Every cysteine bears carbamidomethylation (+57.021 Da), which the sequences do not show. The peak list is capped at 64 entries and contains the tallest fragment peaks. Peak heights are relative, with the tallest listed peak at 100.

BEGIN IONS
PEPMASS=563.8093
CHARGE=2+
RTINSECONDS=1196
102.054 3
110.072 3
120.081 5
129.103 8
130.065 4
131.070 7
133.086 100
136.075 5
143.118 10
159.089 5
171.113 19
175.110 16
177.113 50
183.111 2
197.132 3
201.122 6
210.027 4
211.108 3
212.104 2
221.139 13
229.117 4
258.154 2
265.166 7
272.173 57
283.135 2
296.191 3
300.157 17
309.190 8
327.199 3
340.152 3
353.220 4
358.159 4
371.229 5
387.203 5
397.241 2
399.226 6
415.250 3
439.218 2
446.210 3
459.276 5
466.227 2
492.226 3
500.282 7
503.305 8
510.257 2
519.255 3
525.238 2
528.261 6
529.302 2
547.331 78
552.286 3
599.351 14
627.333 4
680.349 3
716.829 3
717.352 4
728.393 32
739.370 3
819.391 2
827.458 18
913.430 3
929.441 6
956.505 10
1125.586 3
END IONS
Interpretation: GLEVEVIDPR, probability 50%; else GIEVEVIDPR, probability 50%
I/L variants: identical fragment masses.
Annotation, taking the likeliest candidate: 272.173 = y2, 728.393 = y6, 171.113 = b2, 827.458 = y7, 300.157 = b3, 599.351 = y5, 143.118 = a2, 956.505 = y8, 500.282 = y4, 399.226 = b4, 528.261 = b5, 371.229 = a4, 387.203 = y3, 627.333 = b6, 358.159 = int(EVE), 340.152 = int(EVE-18), 102.054 = E immonium, 510.257 = b5-18

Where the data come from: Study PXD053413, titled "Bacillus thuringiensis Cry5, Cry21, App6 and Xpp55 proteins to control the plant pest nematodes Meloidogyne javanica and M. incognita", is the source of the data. The sample was prepared from Bacillus thuringiensis. The digesting enzyme was trypsin. Acquired on TripleTOF 6600.